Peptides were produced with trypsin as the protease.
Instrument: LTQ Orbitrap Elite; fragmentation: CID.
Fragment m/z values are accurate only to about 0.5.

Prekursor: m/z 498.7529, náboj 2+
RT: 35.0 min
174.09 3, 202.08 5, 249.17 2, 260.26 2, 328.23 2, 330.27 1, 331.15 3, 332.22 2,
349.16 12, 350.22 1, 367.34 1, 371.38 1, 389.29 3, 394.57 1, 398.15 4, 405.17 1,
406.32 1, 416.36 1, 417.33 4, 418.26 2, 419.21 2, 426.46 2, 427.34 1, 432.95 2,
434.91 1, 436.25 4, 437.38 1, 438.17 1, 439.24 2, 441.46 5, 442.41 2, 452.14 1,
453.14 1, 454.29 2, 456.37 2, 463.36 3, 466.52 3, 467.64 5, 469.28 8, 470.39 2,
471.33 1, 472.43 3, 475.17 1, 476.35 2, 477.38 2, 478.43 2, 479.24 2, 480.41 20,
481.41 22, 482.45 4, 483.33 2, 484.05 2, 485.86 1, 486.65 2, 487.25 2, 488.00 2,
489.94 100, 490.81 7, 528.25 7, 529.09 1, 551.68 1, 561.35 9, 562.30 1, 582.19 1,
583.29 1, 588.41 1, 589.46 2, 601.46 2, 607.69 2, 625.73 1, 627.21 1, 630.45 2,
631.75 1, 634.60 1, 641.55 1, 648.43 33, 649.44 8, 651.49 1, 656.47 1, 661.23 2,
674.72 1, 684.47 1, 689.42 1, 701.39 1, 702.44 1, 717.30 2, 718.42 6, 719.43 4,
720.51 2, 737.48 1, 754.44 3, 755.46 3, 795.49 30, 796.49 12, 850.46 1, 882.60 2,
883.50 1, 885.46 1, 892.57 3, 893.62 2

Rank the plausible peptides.
NSFSATELK (confidence 99%)

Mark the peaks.
m/z 489.94: precursor-H2O^2
m/z 648.43: y6
m/z 795.49: y7
m/z 796.49: y7 isotope
m/z 349.16: b3
m/z 561.35: y5
m/z 649.44: y6 isotope
m/z 202.08: b2
m/z 436.25: b4
m/z 174.09: a2
m/z 331.15: b3-H2O
m/z 389.29: y3
m/z 260.26: y2
m/z 419.21: b4-NH3
m/z 882.60: y8
m/z 562.30: y5 isotope
m/z 350.22: b3 isotope
m/z 437.38: b4 isotope
m/z 883.50: y8 isotope